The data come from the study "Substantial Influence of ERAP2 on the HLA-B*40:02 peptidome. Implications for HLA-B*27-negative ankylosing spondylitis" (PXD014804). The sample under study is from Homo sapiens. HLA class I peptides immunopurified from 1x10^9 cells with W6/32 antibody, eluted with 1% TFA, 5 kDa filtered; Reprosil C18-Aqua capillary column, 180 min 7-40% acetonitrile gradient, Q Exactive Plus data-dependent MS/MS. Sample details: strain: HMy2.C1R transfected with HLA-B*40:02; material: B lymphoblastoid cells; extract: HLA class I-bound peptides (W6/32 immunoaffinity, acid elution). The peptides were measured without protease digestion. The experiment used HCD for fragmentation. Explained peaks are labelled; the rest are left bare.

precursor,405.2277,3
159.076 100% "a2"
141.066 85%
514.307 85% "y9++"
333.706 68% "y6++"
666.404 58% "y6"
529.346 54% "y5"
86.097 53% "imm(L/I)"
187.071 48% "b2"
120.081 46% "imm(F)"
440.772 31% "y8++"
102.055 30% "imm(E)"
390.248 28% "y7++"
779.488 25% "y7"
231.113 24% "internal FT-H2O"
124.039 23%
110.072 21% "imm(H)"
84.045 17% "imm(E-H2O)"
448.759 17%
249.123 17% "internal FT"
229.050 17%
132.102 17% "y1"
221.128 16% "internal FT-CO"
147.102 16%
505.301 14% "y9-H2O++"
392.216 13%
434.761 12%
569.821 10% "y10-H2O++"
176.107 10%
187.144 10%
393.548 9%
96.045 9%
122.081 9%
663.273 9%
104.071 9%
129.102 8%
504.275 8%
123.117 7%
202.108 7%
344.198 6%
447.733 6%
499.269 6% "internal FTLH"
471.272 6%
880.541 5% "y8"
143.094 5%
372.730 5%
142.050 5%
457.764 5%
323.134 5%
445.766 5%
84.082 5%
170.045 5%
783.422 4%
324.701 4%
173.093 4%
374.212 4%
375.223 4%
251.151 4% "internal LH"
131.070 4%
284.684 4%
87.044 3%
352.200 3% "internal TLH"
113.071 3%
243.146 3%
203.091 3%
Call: GEFTLHGRAIL
How sure: 99%
Precursor mass error: -0.2 ppm
Bonds covered: 6 of 10
Protein's organism: Homo sapiens
Neutral mass: 1212.661 Da
Order taken from the database: G1-E2, G7-I10